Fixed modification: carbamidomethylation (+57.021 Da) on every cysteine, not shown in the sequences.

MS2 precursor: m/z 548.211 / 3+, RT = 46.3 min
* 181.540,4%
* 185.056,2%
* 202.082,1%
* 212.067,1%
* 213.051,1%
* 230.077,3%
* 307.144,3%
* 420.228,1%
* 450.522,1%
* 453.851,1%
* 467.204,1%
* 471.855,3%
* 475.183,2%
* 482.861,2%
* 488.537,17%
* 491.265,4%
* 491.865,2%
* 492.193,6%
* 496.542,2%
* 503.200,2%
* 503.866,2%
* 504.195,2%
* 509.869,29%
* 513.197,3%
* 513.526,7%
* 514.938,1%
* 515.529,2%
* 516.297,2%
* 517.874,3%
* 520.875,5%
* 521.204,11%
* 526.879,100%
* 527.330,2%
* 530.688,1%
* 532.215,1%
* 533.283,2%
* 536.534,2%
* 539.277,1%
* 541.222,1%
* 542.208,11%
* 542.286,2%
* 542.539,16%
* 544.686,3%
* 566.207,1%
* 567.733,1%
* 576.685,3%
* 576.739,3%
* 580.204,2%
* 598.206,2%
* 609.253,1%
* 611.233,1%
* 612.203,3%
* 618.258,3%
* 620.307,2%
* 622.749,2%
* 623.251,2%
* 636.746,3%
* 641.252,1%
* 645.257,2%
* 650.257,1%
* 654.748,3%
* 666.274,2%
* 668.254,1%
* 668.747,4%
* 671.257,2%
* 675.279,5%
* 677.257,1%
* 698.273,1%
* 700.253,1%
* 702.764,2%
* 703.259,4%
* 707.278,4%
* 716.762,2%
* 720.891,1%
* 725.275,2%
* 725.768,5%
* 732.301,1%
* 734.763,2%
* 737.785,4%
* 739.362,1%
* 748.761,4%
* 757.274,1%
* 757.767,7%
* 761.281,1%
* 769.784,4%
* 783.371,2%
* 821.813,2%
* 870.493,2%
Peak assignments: no ion series assigned
Possible identities: none found

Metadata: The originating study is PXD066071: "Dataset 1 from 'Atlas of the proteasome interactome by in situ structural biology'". Taxon: Homo sapiens. The sample: treatment: in situ SDA crosslinking with UV; fraction: SEC fraction 10. The proteins had been digested by trypsin. Analysis was carried out on Orbitrap Eclipse.